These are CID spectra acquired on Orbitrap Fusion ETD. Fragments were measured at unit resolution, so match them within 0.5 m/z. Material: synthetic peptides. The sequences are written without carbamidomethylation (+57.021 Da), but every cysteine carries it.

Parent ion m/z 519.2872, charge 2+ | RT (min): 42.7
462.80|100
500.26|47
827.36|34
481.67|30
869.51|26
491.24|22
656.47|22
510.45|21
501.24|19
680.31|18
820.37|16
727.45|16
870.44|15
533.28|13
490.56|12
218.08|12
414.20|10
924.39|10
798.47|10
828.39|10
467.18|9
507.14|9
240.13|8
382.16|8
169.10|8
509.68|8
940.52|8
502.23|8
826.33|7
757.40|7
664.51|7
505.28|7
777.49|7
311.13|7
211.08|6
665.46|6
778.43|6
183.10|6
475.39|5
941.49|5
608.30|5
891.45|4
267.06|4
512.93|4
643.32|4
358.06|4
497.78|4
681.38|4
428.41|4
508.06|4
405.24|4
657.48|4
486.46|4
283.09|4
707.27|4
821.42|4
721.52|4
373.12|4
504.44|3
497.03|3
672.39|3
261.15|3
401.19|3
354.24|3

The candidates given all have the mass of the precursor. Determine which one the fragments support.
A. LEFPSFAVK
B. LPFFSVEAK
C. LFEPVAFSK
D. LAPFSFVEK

(B)
b and y ions with a match: 4 for A, 13 for B, 6 for C and 4 for D.

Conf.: 0.99
Interpreted peaks: 218.08 = y2, 533.28 = y5, 267.06 = y5++, 680.31 = y6, 827.36 = y7, 414.20 = y7++, 924.39 = y8, 462.80 = y8++, 211.08 = b2, 505.28 = b4, 820.37 = b7, 891.45 = b8, 183.10 = a2, 510.45 = parent-H2O++, 681.38 = y6 isotope, 821.42 = b7 isotope, 828.39 = y7 isotope